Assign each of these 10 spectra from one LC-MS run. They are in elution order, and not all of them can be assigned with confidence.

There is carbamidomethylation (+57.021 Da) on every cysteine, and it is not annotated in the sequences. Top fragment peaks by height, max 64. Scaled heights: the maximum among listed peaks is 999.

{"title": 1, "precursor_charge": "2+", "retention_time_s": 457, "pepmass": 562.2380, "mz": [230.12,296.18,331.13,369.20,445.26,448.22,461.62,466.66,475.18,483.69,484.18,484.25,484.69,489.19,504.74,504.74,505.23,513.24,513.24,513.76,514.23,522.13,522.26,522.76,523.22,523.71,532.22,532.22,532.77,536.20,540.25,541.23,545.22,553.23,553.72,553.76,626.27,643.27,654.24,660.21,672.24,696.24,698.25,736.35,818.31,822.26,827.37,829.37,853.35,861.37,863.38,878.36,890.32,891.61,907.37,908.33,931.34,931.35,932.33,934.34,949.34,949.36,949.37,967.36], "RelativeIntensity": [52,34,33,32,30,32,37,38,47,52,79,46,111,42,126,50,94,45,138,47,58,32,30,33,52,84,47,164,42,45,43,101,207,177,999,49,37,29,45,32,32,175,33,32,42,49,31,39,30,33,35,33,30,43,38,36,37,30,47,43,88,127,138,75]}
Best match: RRDY(+79.97)YDR (likely); alternatively RRDYY(+79.97)DR (long shot)
Observed mass: 1122.461 Da
Interpreted peaks for the first candidate:
y4: 696.24
y6: 967.36
y6^2: 484.18
b6: 949.36
b6^2: 475.18
b2-NH3: 296.18
b4-NH3: 654.24
b6-H2O: 931.35
b6-NH3: 932.33
b6-NH3^2: 466.66
precursor-H3PO4^2: 513.24
precursor-H2O^2: 553.23
precursor-NH3^2: 553.72
internal DY(+79.97)Y: 522.13

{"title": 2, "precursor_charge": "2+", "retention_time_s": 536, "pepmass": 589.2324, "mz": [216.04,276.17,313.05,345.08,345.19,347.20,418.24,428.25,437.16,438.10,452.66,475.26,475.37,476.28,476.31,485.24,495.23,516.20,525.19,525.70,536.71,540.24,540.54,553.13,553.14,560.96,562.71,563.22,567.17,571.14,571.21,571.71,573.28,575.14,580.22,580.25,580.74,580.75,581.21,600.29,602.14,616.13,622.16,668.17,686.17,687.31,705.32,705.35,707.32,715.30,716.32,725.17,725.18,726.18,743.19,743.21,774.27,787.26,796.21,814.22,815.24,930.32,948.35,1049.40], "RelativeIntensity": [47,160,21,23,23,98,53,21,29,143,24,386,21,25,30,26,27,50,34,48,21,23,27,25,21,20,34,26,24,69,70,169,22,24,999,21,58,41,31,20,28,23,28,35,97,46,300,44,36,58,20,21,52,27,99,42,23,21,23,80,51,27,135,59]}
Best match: QTY(+79.97)DDGAATR (near certain)
Observed mass: 1176.450 Da | Residues the ladder does not order: T9-R10
Interpreted peaks:
y2: 276.17
y4: 418.24
y5: 475.26
y7: 705.32
y8: 948.35
y9: 1049.40
y7-H2O: 687.31
y9-H2O^2: 516.20
b4-NH3: 571.14
b5-NH3: 686.17
b6-NH3: 743.19
b7-NH3: 814.22
precursor-H3PO4^2: 540.24
precursor-H2O^2: 580.22
internal TY(+79.97): 345.08
internal TY(+79.97)DD: 575.14

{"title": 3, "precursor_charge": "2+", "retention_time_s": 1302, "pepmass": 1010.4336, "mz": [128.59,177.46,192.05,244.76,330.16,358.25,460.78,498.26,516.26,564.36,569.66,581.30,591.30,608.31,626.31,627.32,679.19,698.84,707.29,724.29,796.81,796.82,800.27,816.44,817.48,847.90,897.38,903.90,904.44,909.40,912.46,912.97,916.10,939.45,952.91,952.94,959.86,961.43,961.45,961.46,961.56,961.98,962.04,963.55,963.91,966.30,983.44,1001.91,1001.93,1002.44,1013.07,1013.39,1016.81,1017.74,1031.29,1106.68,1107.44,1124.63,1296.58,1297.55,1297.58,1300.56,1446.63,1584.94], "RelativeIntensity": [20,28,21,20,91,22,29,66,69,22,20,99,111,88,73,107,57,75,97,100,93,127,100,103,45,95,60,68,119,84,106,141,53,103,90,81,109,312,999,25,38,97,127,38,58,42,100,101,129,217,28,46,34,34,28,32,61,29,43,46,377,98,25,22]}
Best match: VETVS(+79.97)QPSES(+79.97)PKDTIDK (likely); alternatively VETVSQPS(+79.97)ES(+79.97)PKDTIDK (long shot)
Observed mass: 2018.853 Da
Interpreted peaks for the first candidate:
y5: 591.30
y7: 816.44
y8: 983.44
y11: 1296.58
b3: 330.16
b6: 724.29
b5-H3PO4: 498.26
b6-H3PO4: 626.31
b9-H3PO4: 939.45
b13-H3PO4: 1446.63
precursor-H3PO4^2: 961.45
precursor-NH3^2: 1001.91

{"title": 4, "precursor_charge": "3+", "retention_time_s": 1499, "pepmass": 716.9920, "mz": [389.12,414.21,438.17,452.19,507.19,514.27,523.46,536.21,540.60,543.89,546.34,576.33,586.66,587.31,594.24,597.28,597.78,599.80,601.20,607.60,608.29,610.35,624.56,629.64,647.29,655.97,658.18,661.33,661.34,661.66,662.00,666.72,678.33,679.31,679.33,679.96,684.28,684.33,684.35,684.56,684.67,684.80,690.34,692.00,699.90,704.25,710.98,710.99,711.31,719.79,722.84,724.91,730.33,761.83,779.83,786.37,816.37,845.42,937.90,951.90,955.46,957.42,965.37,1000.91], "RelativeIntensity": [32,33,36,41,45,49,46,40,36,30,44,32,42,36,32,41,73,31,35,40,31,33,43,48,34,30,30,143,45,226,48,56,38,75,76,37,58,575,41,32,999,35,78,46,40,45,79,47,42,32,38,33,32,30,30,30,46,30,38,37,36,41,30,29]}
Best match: S(+79.97)PPRPSPGSLHYSDEDVTK (likely); alternatively SPPRPS(+79.97)PGSLHYSDEDVTK (long shot)
Observed mass: 2147.954 Da
Interpreted peaks for the first candidate:
y11^2: 647.29
y15^2: 816.37
y18^3: 661.33
b11^2: 597.28
b14^2: 779.83
b6-H2O: 684.28
b9-H3PO4: 845.42
precursor-H3PO4^3: 684.33
precursor-H2O^3: 710.98
precursor-NH3^3: 711.31
internal LHY: 414.21
y18^3 M+1: 661.66
precursor-H3PO4^3 M+1: 684.67

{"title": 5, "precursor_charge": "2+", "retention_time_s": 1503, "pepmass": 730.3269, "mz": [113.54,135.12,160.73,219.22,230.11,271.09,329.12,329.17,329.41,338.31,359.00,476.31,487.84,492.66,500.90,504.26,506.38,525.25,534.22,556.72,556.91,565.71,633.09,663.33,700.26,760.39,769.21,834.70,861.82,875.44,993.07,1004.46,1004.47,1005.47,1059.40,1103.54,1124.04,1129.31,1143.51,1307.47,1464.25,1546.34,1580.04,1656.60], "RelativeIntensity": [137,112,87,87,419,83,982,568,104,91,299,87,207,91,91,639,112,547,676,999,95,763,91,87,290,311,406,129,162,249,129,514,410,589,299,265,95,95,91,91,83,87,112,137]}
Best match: Y(+79.97)IVEDTEQINR (very likely)
Observed mass: 1458.639 Da | Residues the ladder does not order: Y1-I2, T6-R11
Interpreted peaks:
y6: 760.39
y7: 875.44
y8: 1004.46
y9: 1103.54
b5: 700.26
a2: 329.12
y8 M+1: 1005.47

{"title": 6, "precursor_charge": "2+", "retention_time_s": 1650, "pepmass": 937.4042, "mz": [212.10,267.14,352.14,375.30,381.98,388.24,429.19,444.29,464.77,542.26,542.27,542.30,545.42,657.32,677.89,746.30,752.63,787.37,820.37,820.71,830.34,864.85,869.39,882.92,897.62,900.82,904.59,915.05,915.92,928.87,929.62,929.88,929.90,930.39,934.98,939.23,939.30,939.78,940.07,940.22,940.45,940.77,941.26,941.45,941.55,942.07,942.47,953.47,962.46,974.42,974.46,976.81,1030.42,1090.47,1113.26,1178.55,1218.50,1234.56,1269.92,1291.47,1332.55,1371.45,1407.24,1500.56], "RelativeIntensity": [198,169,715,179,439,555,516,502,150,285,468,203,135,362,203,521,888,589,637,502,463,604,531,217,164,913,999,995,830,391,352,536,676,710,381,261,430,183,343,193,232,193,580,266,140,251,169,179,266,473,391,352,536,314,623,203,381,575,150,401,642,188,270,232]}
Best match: HQYINEDEY(+79.97)EVNLK (very likely)
Observed mass: 1872.794 Da | Residues the ladder does not order: H1-Y3, E6-D7, E8-V11, N12-K14
Interpreted peaks:
y7: 974.42
y9: 1218.50
y10: 1332.55
b3: 429.19
b4: 542.27
b11: 1500.56
precursor-NH3^2: 928.87

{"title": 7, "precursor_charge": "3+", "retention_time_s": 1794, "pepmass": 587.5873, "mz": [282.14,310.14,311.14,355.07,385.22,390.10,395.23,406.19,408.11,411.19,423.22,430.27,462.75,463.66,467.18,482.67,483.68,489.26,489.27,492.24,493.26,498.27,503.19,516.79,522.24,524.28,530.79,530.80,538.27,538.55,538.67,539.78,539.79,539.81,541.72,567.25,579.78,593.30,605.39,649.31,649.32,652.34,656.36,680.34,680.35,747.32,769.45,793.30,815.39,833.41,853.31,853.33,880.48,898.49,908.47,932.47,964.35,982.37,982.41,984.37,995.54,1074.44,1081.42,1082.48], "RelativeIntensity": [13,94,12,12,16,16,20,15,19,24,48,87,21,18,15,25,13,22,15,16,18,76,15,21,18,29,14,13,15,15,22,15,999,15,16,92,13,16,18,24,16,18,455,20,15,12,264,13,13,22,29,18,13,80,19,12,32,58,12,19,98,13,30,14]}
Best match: HAEASAIVEY(+79.97)AYNDK (toss-up); alternatively HAEASAIVEYAY(+79.97)NDK (toss-up)
Observed mass: 1759.740 Da
Interpreted peaks for the first candidate:
y6: 853.31
y7: 982.37
y8: 1081.42
b6: 567.25
b7: 680.34
y7-H2O: 964.35
y7-H2O^2: 482.67
a7: 652.34

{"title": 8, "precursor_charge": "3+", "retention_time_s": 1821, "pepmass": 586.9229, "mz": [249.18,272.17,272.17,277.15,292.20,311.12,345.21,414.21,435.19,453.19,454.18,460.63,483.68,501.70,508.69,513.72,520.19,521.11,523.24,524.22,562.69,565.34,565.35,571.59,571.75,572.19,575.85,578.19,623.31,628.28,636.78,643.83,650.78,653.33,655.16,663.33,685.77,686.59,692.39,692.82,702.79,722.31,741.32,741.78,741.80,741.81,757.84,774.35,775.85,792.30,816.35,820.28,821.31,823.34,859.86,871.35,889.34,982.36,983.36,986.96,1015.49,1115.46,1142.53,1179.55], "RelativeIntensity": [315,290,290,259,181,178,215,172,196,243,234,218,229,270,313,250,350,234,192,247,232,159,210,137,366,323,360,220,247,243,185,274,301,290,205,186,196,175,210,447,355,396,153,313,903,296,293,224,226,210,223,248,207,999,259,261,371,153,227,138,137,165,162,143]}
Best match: IYLESEHGS(+79.97)PLT(+79.97)PR (likely); alternatively IYLES(+79.97)EHGSPLT(+79.97)PR (long shot)
Observed mass: 1757.747 Da
Interpreted peaks for the first candidate:
y2: 272.17
y3: 453.19
y5: 663.33
y12^2: 741.80
y13^2: 823.34
b2: 277.15
y5-H3PO4: 565.35
y10-H3PO4^2: 571.75
y12-H3PO4^2: 692.82
y13-H3PO4^2: 774.35

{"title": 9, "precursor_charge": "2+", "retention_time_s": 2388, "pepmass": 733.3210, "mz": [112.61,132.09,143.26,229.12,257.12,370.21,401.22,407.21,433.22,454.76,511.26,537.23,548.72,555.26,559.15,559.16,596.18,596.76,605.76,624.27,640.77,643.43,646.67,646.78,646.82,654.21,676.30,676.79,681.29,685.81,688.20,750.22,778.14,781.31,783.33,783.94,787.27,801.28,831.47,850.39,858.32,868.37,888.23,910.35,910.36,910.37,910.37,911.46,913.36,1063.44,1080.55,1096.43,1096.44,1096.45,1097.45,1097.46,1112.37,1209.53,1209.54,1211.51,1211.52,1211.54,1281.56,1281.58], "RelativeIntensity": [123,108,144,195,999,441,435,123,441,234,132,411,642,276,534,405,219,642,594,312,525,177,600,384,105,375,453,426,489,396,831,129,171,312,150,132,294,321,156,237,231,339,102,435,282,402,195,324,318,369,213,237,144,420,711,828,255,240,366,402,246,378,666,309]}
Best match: NAALWEYEVY(+79.97)K (likely); alternatively NAALWEY(+79.97)EVYK (long shot)
Observed mass: 1464.627 Da
Interpreted peaks for the first candidate:
y5: 781.31
y6: 910.36
y7: 1096.44
y7^2: 548.72
y8: 1209.53
y9^2: 640.77
y10^2: 676.30
b3: 257.12
b4: 370.21
y8-NH3^2: 596.76

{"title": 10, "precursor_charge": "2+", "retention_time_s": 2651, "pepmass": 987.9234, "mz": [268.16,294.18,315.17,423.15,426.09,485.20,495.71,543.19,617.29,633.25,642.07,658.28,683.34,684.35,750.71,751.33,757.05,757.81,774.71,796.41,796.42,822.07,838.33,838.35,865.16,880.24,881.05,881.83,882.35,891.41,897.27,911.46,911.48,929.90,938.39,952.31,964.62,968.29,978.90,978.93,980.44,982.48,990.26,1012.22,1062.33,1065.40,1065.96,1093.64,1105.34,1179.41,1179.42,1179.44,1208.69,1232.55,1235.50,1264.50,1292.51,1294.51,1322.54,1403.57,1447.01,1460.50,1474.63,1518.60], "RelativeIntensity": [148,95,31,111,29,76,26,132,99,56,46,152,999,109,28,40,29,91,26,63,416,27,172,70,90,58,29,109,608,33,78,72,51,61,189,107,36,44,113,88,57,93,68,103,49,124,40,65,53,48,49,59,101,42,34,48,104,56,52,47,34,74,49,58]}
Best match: VISYGDDY(+79.97)ADLPEYFK (very likely); alternatively VISY(+79.97)GDDYADLPEYFK (long shot)
Observed mass: 1973.832 Da | Residues the ladder does not order: I2-S3, Y4-Y8, A9-D10, P12-E13, F15-K16
Interpreted peaks for the first candidate:
y2: 294.18
y5: 683.34
y6: 796.42
y8: 982.48
y13^2: 838.33
y15^2: 938.39
b10: 1179.42
b11: 1292.51
b13: 1518.60
y10-H2O: 1322.54
b6-H2O: 617.29
precursor-H2O^2: 978.93
internal SYGD: 423.15
internal Y(+79.97)ADL: 543.19

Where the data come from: Taxonomy: Homo sapiens. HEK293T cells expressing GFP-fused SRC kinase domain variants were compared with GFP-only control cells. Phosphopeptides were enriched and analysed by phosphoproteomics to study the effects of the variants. The sample: strain: HEK293T; material: cell lysate; extract: TiO2 phosphopeptide enrichment. Proteins were proteolysed with trypsin.